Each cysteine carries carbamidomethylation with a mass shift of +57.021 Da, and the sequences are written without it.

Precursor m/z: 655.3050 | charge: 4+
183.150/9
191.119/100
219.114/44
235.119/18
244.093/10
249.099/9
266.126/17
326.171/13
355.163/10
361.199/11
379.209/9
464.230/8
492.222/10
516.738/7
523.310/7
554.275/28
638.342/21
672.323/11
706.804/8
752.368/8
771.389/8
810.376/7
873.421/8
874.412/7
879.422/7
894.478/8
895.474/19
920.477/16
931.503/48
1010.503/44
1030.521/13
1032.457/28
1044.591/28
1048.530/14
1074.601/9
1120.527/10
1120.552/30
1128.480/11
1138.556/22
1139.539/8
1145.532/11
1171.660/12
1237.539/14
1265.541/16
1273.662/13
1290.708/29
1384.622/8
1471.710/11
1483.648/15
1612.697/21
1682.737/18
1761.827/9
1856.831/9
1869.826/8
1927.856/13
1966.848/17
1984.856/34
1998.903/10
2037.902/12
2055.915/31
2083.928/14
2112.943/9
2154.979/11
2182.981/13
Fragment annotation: y17+ 1856.831; y18+ 1927.856; y19+ 1998.903; b2+ 219.114; b15+ 1483.648; y8-NH3+ 771.389; b16-H2O+ 1612.697; a2+ 191.119
Best hit: FAGSGSLAAHESACHFAEEKDVVGAA
P(correct): 0.60
Could also be: none in contention

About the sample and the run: The sample under study is from Streptomyces rimosus subsp. rimosus. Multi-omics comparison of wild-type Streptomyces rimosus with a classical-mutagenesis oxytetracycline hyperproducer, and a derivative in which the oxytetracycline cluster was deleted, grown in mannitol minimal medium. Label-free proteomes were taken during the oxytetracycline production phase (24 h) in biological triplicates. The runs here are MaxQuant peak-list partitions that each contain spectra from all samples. The peptides come from proteins digested with trypsin. Measured on Q Exactive HF. Fragment m/z values are singly charged equivalents where a charge could be assigned, and as recorded otherwise.